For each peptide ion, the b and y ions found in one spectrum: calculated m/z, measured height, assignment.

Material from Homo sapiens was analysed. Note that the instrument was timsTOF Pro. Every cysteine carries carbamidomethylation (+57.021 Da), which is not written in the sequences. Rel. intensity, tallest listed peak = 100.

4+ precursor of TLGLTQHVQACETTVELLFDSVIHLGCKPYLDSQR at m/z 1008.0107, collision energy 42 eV
605.306	73	b11++
612.296	55	y10++
614.351	63	b6
737.367	43	y12++
751.410	43	b7
770.875	47	b14++
793.909	59	y13++
850.478	15	b8
878.437	82	y7
884.930	88	b16++
886.959	45	y15++
944.473	100	y16++
978.537	42	b9
998.014	87	b18++
1018.007	40	y17++
1049.574	48	b10
1074.549	18	y18++
1131.091	72	y19++
1195.612	52	y20++
1245.146	36	y21++
1295.670	22	y22++
1336.668	62	y11
1338.647	12	b12
1439.695	25	b13
1639.811	66	b15

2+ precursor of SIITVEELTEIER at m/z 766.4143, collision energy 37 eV
304.162	90	y2
314.207	100	b3
546.288	15	y4
647.336	96	y5
760.420	37	y6
772.409	83	b7
889.463	31	y7
1018.505	49	y8
1117.573	50	y9
1218.621	35	y10
1331.705	37	y11

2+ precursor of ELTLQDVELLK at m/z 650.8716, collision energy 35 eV
260.197	54	y2
373.281	77	y3
457.266	64	b4
502.324	29	y4
601.392	82	y5
716.419	44	y6
799.420	100	b7
844.477	46	y7
957.562	63	y8
1058.609	33	y9

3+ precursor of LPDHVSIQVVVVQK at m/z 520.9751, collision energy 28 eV
275.171	52	y2
286.692	73	y5++
374.240	41	y3
463.230	36	b4
473.308	47	y4
562.298	21	b5
572.377	33	y5
649.330	46	b6
671.445	100	y6
762.414	36	b7
799.504	26	y7
890.473	26	b8
912.588	16	y8
1187.678	30	b11

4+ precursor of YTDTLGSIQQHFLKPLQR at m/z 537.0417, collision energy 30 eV
380.145	51	b3
416.262	61	y3
481.193	56	b4
513.314	75	y4
519.814	79	y8++
594.277	61	b5
641.409	55	y5
647.873	50	y10++
696.333	48	b12++
747.931	72	y12++
754.493	52	y6
776.441	69	y13++
832.983	53	y14++
883.507	100	y15++
901.562	12	y7
1038.621	55	y8
1166.679	62	y9

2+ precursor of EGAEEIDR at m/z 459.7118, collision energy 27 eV
290.146	100	y2
403.230	77	y3
532.273	51	y4
661.315	39	y5
789.374	55	y7

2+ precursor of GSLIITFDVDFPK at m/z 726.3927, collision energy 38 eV
244.166	41	y2
258.145	53	b3
371.229	53	b4
391.234	100	y3
506.261	71	y4
605.329	34	y5
720.356	38	y6
867.425	42	y7
968.472	37	y8
1081.556	70	y9
1194.641	14	y10

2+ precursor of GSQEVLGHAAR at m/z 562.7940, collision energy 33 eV
317.193	63	y3
402.162	55	b4
454.252	98	y4
511.274	91	y5
614.314	58	b6
624.358	100	y6
723.426	64	y7
852.469	60	y8

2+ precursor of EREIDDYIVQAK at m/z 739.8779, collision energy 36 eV
445.277	90	y4
558.361	83	y5
643.305	71	b5
721.424	57	y6
758.332	100	b6
836.451	49	y7
921.395	50	b7
951.478	59	y8
1133.547	66	b9
1332.643	83	b11

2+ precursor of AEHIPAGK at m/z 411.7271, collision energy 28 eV
275.171	100	y3
338.146	61	b3
372.224	51	y4
485.308	49	y5
751.410	47	y7